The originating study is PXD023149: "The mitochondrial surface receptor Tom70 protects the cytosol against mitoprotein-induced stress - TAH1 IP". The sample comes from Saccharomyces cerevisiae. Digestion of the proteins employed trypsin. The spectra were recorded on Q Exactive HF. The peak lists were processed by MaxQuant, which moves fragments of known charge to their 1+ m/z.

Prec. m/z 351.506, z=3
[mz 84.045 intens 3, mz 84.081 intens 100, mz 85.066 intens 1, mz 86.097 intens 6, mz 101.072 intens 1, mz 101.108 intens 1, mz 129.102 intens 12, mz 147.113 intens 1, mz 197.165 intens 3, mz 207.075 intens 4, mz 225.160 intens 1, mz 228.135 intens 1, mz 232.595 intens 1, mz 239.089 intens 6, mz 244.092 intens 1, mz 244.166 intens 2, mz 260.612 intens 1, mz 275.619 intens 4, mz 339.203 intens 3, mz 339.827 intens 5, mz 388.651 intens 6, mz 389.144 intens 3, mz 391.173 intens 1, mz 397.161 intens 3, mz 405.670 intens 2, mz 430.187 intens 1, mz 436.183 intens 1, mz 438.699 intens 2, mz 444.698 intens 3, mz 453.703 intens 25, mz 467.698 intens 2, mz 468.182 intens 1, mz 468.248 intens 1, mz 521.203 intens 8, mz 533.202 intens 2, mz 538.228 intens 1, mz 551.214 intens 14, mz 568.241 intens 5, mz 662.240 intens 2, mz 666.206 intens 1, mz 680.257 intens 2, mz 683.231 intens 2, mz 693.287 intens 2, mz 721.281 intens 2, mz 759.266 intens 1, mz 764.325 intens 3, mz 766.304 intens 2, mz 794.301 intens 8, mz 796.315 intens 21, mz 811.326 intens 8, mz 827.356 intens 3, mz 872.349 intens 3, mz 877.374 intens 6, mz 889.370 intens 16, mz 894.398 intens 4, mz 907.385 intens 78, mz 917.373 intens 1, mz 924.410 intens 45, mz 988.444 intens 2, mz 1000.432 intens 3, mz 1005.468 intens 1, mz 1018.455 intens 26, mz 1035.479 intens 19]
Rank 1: KLNESQAPK with a calcium ion in place of two protons (+37.947 Da) (unlocalised)
Match confidence: very likely, 85%
Lower-ranked matches: n/a
Protein's organism: Staphylococcus aureus | Neutral mass: 1051.496 Da
Fragment ions: immonium K-NH3 84.081, y(8)-NH3 907.385, y(8) 924.410, b(8)++ 453.703, b(8)-NH3 889.370, y(1)-H2O 129.102, y(7)-NH3 794.301, y(7) 811.326, immonium L/I 86.097, y(7)-H2O++ 397.161, immonium Q-NH3 84.045, b(3)-NH3 339.203, b(8)-H2O++ 444.698, y(6)-NH3 680.257, b(6)-NH3 721.281, y(2) 244.166, b(2)-NH3 225.160, internal LN 228.135, immonium Q 101.072, a(1) 101.108, y(1) 147.113